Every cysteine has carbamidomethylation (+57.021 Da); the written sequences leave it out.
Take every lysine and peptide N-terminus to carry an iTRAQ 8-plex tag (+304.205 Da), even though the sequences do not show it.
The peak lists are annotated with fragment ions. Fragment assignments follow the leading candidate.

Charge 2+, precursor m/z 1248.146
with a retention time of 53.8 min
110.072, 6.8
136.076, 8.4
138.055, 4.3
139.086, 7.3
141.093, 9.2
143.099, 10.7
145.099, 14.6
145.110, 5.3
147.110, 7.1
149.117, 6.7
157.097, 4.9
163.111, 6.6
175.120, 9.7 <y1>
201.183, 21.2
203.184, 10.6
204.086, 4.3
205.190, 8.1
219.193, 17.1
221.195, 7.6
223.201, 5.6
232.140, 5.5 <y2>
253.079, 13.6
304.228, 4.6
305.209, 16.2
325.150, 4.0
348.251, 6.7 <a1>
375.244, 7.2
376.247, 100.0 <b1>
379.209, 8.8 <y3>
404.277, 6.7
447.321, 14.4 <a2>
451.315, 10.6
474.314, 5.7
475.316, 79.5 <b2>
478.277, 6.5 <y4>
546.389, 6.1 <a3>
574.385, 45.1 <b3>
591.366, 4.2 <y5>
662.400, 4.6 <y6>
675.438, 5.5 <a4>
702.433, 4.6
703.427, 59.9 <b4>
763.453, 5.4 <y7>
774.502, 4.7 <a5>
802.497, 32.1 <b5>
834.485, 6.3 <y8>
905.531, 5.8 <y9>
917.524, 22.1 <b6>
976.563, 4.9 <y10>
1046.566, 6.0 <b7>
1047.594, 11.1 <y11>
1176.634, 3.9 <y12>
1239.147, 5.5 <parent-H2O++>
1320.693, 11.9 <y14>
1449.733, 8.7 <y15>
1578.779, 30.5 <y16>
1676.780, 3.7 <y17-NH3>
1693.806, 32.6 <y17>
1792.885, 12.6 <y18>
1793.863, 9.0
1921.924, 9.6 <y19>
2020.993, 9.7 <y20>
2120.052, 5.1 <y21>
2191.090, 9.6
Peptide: AVVEVN(+0.98)EEGSEAAAATALVFGR (0.99)
Molecular formula: C101[13C]7H175N28[15N]O38
Explained intensity: 70%
Cleavages seen: 20 of 21
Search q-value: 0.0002
Taxon: Penaeus vannamei
Neutral mass: 2494.277 Da
Residues whose order the peaks leave open: G9-S10

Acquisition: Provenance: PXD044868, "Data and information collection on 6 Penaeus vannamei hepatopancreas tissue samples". This one is from Penaeus vannamei. Recorded for this sample: material: hepatopancreas; treatment: white spot syndrome virus infection; time: 12 h post infection. The digestion used trypsin. The instrument was Q Exactive HF.